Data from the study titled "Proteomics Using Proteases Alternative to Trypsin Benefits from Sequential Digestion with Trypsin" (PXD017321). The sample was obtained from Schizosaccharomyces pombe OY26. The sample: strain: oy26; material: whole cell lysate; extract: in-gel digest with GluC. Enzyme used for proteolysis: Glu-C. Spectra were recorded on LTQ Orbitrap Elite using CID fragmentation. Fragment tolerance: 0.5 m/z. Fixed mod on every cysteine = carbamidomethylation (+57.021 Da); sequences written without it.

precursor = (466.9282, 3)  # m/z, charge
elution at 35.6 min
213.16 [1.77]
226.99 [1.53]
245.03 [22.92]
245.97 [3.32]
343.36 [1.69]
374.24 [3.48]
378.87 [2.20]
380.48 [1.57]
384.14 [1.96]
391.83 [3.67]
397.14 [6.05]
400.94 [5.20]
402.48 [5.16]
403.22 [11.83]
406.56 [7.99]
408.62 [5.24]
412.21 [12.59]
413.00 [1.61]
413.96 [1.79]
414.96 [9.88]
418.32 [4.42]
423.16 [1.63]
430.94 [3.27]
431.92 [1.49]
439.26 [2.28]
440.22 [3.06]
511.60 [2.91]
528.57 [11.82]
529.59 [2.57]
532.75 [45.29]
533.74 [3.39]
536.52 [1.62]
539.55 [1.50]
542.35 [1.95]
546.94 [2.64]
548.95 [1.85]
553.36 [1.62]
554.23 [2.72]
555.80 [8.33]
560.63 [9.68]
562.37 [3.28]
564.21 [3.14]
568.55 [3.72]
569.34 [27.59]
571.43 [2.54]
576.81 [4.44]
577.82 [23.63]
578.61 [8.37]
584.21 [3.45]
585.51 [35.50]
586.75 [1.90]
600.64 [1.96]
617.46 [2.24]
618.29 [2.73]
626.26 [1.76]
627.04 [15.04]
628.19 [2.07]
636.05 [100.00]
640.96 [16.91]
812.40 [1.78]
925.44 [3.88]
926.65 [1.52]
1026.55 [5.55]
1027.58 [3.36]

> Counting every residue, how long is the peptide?
12 residues.

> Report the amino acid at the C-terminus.
Glutamate, symbol E.

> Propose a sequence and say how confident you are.
KTLIDRKNNAPE
Reliability: 99%
Next best: none found

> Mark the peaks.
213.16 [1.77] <n/a>
226.99 [1.53] <n/a>
245.03 [22.92] <y2>
245.97 [3.32] <n/a>
343.36 [1.69] <n/a>
374.24 [3.48] <n/a>
378.87 [2.20] <n/a>
380.48 [1.57] <n/a>
384.14 [1.96] <n/a>
391.83 [3.67] <n/a>
397.14 [6.05] <n/a>
400.94 [5.20] <n/a>
402.48 [5.16] <n/a>
403.22 [11.83] <n/a>
406.56 [7.99] <n/a>
408.62 [5.24] <n/a>
412.21 [12.59] <y4-H2O or b11-H2O+++>
413.00 [1.61] <n/a>
413.96 [1.79] <n/a>
414.96 [9.88] <y7++>
418.32 [4.42] <n/a>
423.16 [1.63] <n/a>
430.94 [3.27] <n/a>
431.92 [1.49] <n/a>
439.26 [2.28] <b4-NH3>
440.22 [3.06] <n/a>
511.60 [2.91] <n/a>
528.57 [11.82] <y9++>
529.59 [2.57] <n/a>
532.75 [45.29] <n/a>
533.74 [3.39] <n/a>
536.52 [1.62] <n/a>
539.55 [1.50] <n/a>
542.35 [1.95] <n/a>
546.94 [2.64] <n/a>
548.95 [1.85] <n/a>
553.36 [1.62] <n/a>
554.23 [2.72] <b5-NH3>
555.80 [8.33] <n/a>
560.63 [9.68] <n/a>
562.37 [3.28] <n/a>
564.21 [3.14] <n/a>
568.55 [3.72] <n/a>
569.34 [27.59] <n/a>
571.43 [2.54] <b5>
576.81 [4.44] <n/a>
577.82 [23.63] <b10++>
578.61 [8.37] <n/a>
584.21 [3.45] <n/a>
585.51 [35.50] <y10++>
586.75 [1.90] <n/a>
600.64 [1.96] <n/a>
617.46 [2.24] <n/a>
618.29 [2.73] <n/a>
626.26 [1.76] <n/a>
627.04 [15.04] <n/a>
628.19 [2.07] <n/a>
636.05 [100.00] <y11++>
640.96 [16.91] <n/a>
812.40 [1.78] <n/a>
925.44 [3.88] <y8-H2O>
926.65 [1.52] <n/a>
1026.55 [5.55] <n/a>
1027.58 [3.36] <n/a>